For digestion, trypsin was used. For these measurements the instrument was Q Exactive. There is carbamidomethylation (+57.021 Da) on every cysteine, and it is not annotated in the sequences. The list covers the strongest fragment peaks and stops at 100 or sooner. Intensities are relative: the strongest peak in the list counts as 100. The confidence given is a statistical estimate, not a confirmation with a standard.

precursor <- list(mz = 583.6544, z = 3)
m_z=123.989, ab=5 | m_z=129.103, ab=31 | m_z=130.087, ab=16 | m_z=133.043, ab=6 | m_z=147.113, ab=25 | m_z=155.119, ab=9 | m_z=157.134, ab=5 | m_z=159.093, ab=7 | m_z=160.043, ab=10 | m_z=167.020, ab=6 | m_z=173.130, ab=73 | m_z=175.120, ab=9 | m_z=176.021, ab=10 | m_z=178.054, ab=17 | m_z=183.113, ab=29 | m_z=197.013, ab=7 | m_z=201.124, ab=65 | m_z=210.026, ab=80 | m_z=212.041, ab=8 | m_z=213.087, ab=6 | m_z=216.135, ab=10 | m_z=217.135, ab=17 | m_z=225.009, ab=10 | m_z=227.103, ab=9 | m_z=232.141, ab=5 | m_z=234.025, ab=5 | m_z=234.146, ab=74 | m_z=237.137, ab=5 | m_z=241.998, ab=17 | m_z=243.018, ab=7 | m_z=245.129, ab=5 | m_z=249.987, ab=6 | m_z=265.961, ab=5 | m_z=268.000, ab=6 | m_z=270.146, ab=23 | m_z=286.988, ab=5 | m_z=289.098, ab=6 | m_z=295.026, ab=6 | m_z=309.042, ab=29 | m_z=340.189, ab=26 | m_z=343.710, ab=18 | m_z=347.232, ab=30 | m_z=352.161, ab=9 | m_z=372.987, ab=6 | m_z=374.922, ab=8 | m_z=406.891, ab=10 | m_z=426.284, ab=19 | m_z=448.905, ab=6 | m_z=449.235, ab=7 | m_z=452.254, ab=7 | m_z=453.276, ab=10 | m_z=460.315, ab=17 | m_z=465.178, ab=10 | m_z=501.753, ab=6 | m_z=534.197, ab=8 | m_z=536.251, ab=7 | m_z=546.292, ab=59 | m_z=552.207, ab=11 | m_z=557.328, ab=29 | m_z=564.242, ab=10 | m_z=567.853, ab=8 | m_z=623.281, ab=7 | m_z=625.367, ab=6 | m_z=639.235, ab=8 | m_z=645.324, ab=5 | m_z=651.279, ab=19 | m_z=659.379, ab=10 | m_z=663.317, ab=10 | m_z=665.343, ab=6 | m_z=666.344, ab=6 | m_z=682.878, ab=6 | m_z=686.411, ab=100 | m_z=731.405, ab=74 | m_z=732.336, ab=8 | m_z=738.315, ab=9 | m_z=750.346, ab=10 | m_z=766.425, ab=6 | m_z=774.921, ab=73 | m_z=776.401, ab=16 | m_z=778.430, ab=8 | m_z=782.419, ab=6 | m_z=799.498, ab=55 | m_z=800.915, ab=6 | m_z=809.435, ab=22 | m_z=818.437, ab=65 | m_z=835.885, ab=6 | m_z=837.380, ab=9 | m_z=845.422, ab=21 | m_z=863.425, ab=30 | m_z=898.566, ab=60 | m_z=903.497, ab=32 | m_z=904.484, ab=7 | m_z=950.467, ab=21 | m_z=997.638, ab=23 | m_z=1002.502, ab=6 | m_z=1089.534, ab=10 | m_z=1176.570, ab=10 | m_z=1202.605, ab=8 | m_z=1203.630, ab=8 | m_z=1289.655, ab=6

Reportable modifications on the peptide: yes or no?
No, there is none to report.

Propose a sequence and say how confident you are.
LSSPDDHVVLPEIISK
Confidence: almost certain
Next best: n/a

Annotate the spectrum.
129.103 = y(1)-H2O | 130.087 = y(1)-NH3 | 147.113 = y(1) | 173.130 = a(2) | 183.113 = b(2)-H2O | 201.124 = b(2) | 213.087 = internal-PD | 216.135 = y(2)-H2O | 227.103 = internal-PE | 234.146 = y(2) | 237.137 = internal-HV | 270.146 = b(3)-H2O | 340.189 = internal-LPE | 343.710 = y(6)^2 | 347.232 = y(3) | 352.161 = internal-DHV | 453.276 = internal-LPEI | 460.315 = y(4) | 465.178 = internal-PDDH | 564.242 = internal-PDDHV | 567.853 = y(10)^2 | 625.367 = y(11)^2 | 645.324 = b(12)^2 | 663.317 = internal-PDDHVV | 682.878 = y(12)^2 | 686.411 = y(6) | 731.405 = y(13)^2 | 774.921 = y(14)^2 | 799.498 = y(7) | 809.435 = y(15)-H2O^2 | 818.437 = y(15)^2 | 898.566 = y(8) | 950.467 = b(9) | 997.638 = y(9) | 1289.655 = b(12)

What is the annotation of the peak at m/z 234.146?
That peak, m/z 234.146, is y(2): the last 2 residues (SK), charge 1+.

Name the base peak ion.
The peak at m/z 686.411 comes from y(6), that is, the last 6 residues (PEIISK), charge 1+.